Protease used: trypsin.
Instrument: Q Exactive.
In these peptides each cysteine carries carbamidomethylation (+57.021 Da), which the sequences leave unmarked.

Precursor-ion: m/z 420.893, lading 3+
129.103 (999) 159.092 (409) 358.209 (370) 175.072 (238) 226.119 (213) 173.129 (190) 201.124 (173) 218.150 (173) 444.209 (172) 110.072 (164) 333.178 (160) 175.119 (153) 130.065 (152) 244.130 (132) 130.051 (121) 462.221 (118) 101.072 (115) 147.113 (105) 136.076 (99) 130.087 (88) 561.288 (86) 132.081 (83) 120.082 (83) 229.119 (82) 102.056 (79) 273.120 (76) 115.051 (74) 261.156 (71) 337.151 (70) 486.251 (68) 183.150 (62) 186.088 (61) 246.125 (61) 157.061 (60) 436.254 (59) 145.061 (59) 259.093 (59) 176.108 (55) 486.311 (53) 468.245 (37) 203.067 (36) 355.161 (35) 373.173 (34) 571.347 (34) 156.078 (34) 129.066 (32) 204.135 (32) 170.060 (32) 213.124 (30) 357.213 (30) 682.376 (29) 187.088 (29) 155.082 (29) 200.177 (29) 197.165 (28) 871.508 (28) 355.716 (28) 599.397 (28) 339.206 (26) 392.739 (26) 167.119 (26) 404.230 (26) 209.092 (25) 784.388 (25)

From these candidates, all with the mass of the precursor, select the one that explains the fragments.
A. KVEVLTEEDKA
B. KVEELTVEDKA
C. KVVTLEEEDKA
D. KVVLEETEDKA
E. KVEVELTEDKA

B; KVEELTVEDKA. Ion matches (b and y): 4 for A, 6 for B, 3 for C, 3 for D and 4 for E.

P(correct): 0.99
Annotated peaks:
y2-NH3 201.124
y2 218.150
y4-H2O 444.209
y3 333.178
y4 462.221
y5 561.288
Imm-E 102.056
b4 486.251
b4-H2O 468.245
b3 357.213
b6-H2O 682.376
a2 200.177
b3-H2O 339.206